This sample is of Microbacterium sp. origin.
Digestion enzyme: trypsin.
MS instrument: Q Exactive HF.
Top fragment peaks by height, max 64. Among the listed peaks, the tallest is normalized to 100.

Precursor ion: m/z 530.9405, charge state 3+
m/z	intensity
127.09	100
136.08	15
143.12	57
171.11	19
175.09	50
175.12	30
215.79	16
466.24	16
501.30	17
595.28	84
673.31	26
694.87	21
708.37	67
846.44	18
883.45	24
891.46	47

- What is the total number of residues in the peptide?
  It has 13 residues.

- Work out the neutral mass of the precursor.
  1589.800 Da, found by subtracting 1.00728 from the m/z and multiplying the difference by 3.

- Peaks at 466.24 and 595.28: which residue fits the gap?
  They sit 129.04 apart, and that matches glutamate (E) (residue mass 129.04).

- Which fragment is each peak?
  - 175.12: y1+ +R
- 466.24: y3+ +YQ
- 595.28: y4+ +E
- 708.37: y5+ +I
- 694.87: y11++
- 673.31: b6+
- 883.45: b8+ +PL
- 175.09: a2+
- 136.08: immonium Y

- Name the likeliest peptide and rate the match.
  {"AMAQRDPLIEYQR": 0.99}

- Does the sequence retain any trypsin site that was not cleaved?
  Yes, 1; the enzyme did not cut after R5.

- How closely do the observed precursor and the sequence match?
  Using the theoretical m/z of 530.9401, one obtains an error of +0.8 ppm.